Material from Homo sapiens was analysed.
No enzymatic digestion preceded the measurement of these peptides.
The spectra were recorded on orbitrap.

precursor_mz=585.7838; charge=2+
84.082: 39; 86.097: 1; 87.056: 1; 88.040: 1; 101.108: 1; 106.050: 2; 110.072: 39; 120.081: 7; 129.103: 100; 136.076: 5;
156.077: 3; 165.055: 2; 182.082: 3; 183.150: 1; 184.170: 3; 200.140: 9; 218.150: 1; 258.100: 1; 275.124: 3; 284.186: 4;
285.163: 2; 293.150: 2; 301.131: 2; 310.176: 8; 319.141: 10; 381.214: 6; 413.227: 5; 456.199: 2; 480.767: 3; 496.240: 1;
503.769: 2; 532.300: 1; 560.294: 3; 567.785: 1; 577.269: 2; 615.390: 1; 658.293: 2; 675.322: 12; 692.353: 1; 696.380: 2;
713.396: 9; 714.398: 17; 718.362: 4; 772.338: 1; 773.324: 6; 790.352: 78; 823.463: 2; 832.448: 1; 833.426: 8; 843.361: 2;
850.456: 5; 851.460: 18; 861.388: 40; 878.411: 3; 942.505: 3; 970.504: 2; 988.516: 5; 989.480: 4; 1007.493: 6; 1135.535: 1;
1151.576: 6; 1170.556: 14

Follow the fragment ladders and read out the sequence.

At charge 2+, a precursor m/z of 585.7838 gives a neutral mass of 1169.553 Da.

y series, C-terminal residue first, counted from water plus a proton (19.018):
y1 182.082: +163.064 = Y
y2 310.176: +128.094 = K
y3 381.214: +71.038 = A
y4 496.240: +115.026 = D
From: last y ion; to: whole peptide (MH+); difference: 674.32 = unidentified residues

b ions, from the N-terminus, starting at a proton (1.007):
b? 413.227: +412.220 = unidentified residues
b? 560.294: +147.067 = F
b? 675.322: +115.028 = D
b? 790.352: +115.030 = D
b? 861.388: +71.036 = A
b? 989.480: +128.092 = K
MH+ - H2O - last b ion: 163.07 = Y

Combined: [412.220 Da]FDDAKY. These steps give only the mass of each gap.

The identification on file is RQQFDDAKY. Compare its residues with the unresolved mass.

RQQ weighs 412.218, for the gap of 412.220.
The peptide's calculated mass is 1169.547 Da.

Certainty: firm, 99%
Fragment annotation:
182.082  y1+
310.176  y2+
381.214  y3+
496.240  y4+
413.227  b3+
560.294  b4+
675.322  b5+
790.352  b6+
861.388  b7+
989.480  b8+
293.150  y2-NH3+
658.293  b5-NH3+
772.338  b6-H2O+
773.324  b6-NH3+
532.300  a4+
577.269  precursor-NH3++
1170.556  precursor+
84.082  immonium K-NH3
88.040  immonium D
101.108  immonium K
120.081  immonium F
136.076  immonium Y